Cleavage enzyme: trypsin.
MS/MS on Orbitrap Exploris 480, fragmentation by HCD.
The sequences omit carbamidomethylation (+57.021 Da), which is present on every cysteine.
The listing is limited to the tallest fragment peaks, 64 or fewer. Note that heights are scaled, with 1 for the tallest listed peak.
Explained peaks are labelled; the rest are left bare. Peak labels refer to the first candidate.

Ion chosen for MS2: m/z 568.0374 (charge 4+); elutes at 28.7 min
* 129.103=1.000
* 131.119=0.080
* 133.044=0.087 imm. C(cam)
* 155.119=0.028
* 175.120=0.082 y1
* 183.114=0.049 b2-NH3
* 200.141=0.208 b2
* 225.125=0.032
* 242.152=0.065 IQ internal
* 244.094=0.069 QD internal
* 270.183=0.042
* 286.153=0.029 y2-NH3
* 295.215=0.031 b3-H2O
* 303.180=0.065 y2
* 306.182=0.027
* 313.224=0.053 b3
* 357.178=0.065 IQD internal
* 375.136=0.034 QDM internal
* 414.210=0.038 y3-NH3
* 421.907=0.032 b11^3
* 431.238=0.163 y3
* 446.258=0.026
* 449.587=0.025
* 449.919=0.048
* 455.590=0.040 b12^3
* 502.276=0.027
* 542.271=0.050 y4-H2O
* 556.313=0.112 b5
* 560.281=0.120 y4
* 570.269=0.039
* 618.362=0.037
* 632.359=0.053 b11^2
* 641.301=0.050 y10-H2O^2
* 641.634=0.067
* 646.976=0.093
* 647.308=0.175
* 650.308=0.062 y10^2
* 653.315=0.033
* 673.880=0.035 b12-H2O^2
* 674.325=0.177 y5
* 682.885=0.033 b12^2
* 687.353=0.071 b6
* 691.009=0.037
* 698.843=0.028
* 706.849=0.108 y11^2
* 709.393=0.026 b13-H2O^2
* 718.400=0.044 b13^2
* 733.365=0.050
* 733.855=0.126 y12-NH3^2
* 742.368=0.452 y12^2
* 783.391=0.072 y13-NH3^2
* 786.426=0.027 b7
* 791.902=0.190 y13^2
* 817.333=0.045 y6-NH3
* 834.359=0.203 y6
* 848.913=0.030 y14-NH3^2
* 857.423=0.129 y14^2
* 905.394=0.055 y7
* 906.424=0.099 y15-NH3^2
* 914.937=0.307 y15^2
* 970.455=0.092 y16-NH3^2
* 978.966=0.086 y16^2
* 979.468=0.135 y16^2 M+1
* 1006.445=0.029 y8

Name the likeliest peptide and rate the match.
AKIQDMVAIRHTACNEQQR
How sure: almost certain

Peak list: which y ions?
y1, y2, y3, y4, y5, y6, y7, y8, y10, y11, y12, y13, y14, y15 and y16.

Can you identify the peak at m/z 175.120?
Identity of m/z 175.120: y1 - the last residue (R), charge 1+.